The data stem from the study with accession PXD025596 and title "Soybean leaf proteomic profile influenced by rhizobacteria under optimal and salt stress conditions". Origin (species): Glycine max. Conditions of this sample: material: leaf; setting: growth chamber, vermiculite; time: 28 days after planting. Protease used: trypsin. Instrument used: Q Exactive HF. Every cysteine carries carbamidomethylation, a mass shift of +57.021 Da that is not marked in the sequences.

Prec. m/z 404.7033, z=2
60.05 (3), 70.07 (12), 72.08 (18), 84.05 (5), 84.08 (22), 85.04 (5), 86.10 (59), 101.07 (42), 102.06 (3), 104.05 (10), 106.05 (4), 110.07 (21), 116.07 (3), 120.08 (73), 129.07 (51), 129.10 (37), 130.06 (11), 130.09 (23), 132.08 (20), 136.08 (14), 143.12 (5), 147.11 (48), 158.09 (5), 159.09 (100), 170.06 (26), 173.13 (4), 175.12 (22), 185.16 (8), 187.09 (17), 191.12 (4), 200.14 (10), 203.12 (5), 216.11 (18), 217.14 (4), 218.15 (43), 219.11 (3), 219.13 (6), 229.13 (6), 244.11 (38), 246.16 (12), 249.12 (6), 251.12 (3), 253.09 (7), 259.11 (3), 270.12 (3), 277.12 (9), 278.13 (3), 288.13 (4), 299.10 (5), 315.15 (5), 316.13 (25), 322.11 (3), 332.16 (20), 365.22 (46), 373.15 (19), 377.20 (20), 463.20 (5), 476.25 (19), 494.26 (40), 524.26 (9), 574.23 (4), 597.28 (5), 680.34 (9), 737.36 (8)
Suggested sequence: AGWEFAK
Assignment confidence: secure
Chemical formula: C39H53N9O10
Error: +0.6 ppm
Intensity explained: 67%
Cleavages seen: 6 of 6
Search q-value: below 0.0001
Precursor neutral mass: 807.392 Da
Matched peaks:
- 159.09: immonium W
- 120.08: immonium F
- 129.07: b2
- 147.11: y1
- 365.22: y3
- 218.15: y2
- 101.07: a2
- 494.26: y4
- 244.11: internal GW
- 129.10: y1-H2O
- 316.13: internal WE
- 130.09: y1-NH3
- 84.08: immonium K-NH3
- 332.16: y5-NH3 2+
- 476.25: y4-H2O
- 373.15: internal GWE
- 216.11: internal GW-CO
- 200.14: y2-H2O
- 680.34: y5
- 277.12: internal EF
- 737.36: y6
- 249.12: internal EF-CO
- 463.20: internal WEF
- 315.15: b3
- 84.05: immonium E-H2O
- 191.12: internal FA-CO
- 288.13: internal WE-CO
- 102.06: immonium E
- 259.11: internal EF-H2O
- 219.11: internal FA